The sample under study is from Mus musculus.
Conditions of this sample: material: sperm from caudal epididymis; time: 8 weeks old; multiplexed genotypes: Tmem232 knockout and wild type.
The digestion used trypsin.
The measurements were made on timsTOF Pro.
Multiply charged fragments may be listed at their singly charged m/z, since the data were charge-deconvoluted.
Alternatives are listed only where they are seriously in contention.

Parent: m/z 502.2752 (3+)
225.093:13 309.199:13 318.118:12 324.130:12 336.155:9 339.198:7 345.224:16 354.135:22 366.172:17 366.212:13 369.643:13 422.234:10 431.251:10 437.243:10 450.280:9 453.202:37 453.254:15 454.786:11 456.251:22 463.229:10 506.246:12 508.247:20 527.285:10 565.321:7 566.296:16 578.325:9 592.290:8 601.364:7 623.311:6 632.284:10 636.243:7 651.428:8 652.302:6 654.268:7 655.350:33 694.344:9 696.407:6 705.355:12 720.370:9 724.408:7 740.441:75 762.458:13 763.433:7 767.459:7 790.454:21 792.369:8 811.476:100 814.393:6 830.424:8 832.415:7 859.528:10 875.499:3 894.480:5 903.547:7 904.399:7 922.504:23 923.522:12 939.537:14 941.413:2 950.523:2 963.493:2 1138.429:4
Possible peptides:
  SHEVIQALT(-18.01)AQGIR	40%
Peak labels:
y8 811.48
y7 740.44
b4 453.20
y9-17 922.50
y4-17 456.25
b3 354.14
b5 566.30
y3 345.22
y9 939.54
y5-17 527.29
b6 694.34